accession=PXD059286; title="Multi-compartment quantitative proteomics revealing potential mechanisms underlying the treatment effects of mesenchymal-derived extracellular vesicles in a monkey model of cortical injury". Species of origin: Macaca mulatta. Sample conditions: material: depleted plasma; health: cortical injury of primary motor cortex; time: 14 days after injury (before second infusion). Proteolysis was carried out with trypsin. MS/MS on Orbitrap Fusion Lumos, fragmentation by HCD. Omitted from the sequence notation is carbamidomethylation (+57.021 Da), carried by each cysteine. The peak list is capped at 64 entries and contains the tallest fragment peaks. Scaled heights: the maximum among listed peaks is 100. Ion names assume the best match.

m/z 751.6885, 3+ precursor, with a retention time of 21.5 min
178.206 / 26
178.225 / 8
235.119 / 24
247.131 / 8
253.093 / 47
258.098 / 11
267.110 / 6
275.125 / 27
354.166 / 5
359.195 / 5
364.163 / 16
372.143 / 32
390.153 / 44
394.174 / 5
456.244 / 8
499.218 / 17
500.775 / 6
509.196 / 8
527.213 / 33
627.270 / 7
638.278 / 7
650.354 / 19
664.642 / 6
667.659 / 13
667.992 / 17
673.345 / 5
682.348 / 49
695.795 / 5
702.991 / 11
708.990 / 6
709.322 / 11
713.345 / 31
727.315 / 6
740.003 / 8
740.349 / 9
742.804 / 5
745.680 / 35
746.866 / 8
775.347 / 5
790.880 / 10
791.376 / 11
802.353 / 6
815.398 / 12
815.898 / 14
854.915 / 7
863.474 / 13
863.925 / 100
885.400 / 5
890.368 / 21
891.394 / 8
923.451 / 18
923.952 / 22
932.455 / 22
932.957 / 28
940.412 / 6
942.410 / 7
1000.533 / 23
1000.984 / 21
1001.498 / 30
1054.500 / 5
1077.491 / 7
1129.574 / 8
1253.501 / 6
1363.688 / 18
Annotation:
359.195: y3 +PDK
456.244: y4 +P
650.354: y6 +PP
863.474: y8 +GR
1000.533: y9 +H
500.775: y9²⁺
1129.574: y10 +E
1363.688: y12 +PH
682.348: y12²⁺
746.866: y13²⁺ +E
815.398: y14²⁺ +H
863.925: y15²⁺ +P
932.455: y16²⁺ +H
1000.984: y17²⁺ +H
667.659: y17³⁺
713.345: y18³⁺ +H
253.093: b2 +DH
390.153: b3 +H
527.213: b4 +H
890.368: b7 +PHE
627.270: b10²⁺ +PHE
695.795: b11²⁺ +H
802.353: b13²⁺ +GR
673.345: y12-H2O²⁺
854.915: y15-H2O²⁺
923.451: y16-H2O²⁺
372.143: b3-H2O
509.196: b4-H2O
499.218: a4
745.680: parent-H2O³⁺
235.119: int HP
247.131: int HH-CO
267.110: int HE
275.125: int HH
364.163: int PHE
727.315: int PHEPHE
667.992: y17³⁺ 13C
815.898: y14²⁺ 13C
923.952: y16-H2O²⁺ 13C
932.957: y16²⁺ 13C
Top hit: DHHHPHEPHEHGRPPPPDK (confidence 0.99)
Formula: C98H137N35O28 | Calculated monoisotopic mass: 2252.0372 Da | Taxon: Macaca mulatta | Measured neutral mass: 2252.044 Da | Stretches of unproven order: P8-H9, G12-R13, P17-K19